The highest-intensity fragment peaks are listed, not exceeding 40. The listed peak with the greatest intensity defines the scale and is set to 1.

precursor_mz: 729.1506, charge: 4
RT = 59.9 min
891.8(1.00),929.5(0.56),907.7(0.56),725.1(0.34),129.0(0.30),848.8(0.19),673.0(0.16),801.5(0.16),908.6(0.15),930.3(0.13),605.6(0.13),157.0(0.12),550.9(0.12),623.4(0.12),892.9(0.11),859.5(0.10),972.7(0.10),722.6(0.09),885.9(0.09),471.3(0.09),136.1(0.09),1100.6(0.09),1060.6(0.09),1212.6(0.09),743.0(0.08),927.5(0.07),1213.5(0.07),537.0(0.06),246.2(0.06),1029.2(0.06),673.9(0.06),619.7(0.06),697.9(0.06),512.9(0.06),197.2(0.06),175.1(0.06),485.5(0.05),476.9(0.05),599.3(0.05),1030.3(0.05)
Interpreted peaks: 157.0 is y1-H2O+, 175.1 is y1+, 485.5 is b8++, 550.9 is b9++, 605.6 is y17+++, 623.4 is y11++, 673.0 is y12++, 722.6 is y13++, 801.5 is y15++, 848.8 is y23+++, 885.9 is b16++ or y24-H2O+++, 891.8 is y24+++, 907.7 is y17++, 929.5 is y25+++, 1100.6 is b9+
Best match: KIELDRTIMPDGTVVTTVTTVQSRPR
Probability: 0.99
Next best: n/a
Mods: none; Calculated monoisotopic mass: 2912.5753 Da; Precursor error: -0.7 ppm; Explained intensity: 59%; Bonds covered: 10 of 25; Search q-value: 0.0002; Neutral mass: 2912.573 Da

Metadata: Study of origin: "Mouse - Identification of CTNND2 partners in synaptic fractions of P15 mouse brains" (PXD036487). The biological material was derived from Mus musculus. Sample details: strain: Swiss; material: brain synaptic membrane fraction; time: postnatal day 15. Digestion was done with trypsin. Peptides were fragmented with HCD and the spectra were recorded on Orbitrap Fusion. Low-resolution MS/MS; allow 0.5 m/z on fragment masses.